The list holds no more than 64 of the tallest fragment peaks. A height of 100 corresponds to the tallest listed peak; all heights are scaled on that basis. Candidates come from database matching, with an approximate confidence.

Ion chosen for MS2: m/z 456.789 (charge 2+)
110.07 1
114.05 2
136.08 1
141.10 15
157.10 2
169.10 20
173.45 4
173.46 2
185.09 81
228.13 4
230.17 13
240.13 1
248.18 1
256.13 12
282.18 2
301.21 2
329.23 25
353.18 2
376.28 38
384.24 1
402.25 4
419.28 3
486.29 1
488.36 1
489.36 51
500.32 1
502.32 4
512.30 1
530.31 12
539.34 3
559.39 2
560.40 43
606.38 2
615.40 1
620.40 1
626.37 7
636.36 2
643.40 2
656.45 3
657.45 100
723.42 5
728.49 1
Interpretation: [Acetyl]-AAAPALK[TMT6plex] - 0.99
Mods: acetylation on the N-terminus and a TMT 6/10/11-plex tag on K7
Elemental formula: C39[13C]4H74N9[15N]O11
Monoisotopic mass: 911.5643 Da
Matched intensity: 86%
Bonds covered: 6 of 6
Neutral mass: 911.563 Da
Order not fixed by the main ion series: none
Assignments:
376.28  y1
489.36  y2
560.40  y3
657.45  y4
329.23  y4++
728.49  y5
114.05  b1
185.09  b2
256.13  b3
353.18  b4
157.10  a2
228.13  a3
141.10  int AP-CO
169.10  int AP
240.13  int AAP
282.18  int PAL
230.17  whole tag
Probable second peptide in the scan: [TMT6plex]-ATQIPSYK[TMT6plex]/3 at m/z 455.94, with b2 402.25, b3 530.31, y2 539.34, y3 626.37, b4 643.40, y4 723.42

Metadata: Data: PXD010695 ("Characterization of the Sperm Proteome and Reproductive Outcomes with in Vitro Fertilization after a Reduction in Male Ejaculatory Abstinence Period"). Species of origin: Homo sapiens. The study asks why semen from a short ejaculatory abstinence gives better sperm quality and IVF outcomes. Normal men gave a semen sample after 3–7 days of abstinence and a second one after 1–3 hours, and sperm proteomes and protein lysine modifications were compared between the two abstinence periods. Experimental condition: material: sperm from semen; clinical group: normal. Cleavage enzyme: trypsin. Acquired on Orbitrap Fusion with HCD.